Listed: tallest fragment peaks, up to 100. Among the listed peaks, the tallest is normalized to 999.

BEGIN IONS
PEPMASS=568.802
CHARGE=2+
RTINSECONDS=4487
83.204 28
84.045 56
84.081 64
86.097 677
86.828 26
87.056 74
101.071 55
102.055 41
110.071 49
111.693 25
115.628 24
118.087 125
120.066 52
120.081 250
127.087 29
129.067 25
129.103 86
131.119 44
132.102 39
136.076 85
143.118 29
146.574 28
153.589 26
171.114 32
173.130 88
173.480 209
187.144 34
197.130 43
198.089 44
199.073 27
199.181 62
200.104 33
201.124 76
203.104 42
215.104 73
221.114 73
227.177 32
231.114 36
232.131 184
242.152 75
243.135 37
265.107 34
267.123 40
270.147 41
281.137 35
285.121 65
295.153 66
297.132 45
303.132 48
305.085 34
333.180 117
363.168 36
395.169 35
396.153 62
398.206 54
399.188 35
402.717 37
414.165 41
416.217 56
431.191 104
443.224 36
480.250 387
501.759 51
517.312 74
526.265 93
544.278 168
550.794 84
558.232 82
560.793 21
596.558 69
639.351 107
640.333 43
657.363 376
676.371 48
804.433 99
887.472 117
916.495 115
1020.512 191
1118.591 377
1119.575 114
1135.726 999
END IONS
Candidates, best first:
1) IQSNTIFTNV - very high
Molecular formula: C50H81N13O17
Calculated monoisotopic mass: 1135.5873 Da
Order not fixed by the main ion series: I1-Q2, S3-T5
Labelled peaks: 118.087 (y1); 232.131 (y2); 333.180 (y3); 480.250 (y4); 242.152 (b2); 544.278 (b5); 657.363 (b6); 804.433 (b7); 215.104 (y2-NH3); 676.371 (y6-H2O); 526.265 (b5-H2O); 639.351 (b6-H2O); 640.333 (b6-NH3); 887.472 (b8-H2O); 285.121 (int(SNT-H2O)); 303.132 (int(SNT)); 363.168 (int(FTN)); 416.217 (int(SNTI)); 431.191 (int(QSNT)); 84.045 (immonium Q-NH3); 86.097 (immonium L/I); 87.056 (immonium N); 101.071 (immonium Q); 120.081 (immonium F)

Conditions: Sample organism: Homo sapiens. Sample details: run type: fraction series; strain: SK-N-MC expressing HLA-A*02:01; material: cells; health: Ewing sarcoma; treatment: untreated; extract: HLA class I peptides (bb7.2 immunoprecipitation); fraction: 2. Enzyme field: none; sample not digested. The mass spectrometer was Orbitrap Fusion.